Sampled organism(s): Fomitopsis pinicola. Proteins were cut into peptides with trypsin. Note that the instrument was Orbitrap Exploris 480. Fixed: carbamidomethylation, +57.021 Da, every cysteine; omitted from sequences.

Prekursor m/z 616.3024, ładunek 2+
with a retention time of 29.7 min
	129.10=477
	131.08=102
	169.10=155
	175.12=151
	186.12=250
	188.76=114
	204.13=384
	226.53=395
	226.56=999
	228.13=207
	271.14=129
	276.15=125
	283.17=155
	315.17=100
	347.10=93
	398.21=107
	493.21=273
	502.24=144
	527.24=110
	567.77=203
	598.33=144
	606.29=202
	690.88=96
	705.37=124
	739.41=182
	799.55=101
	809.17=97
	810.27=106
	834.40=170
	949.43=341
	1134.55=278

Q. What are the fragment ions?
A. 204.13 [y2], 493.21 [y4], 606.29 [y5], 705.37 [y6], 834.40 [y7], 949.43 [y8], 1134.55 [y10], 567.77 [y10(2+)], 283.17 [b3], 398.21 [b4], 527.24 [b5], 739.41 [b7], 129.10 [y1-H2O], 186.12 [y2-H2O], 315.17 [y3-H2O], 347.10 [CEG internal]

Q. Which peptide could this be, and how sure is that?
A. PGKDEVICEGK
Match probability: 99%

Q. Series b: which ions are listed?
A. b3, b4, b5 and b7.

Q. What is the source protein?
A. Transketolase-like pyrimidine-binding domain-containing protein (FOMPIDRAFT_1155393, S8G5V1, Fomitopsis schrenkii), residues 511 to 521.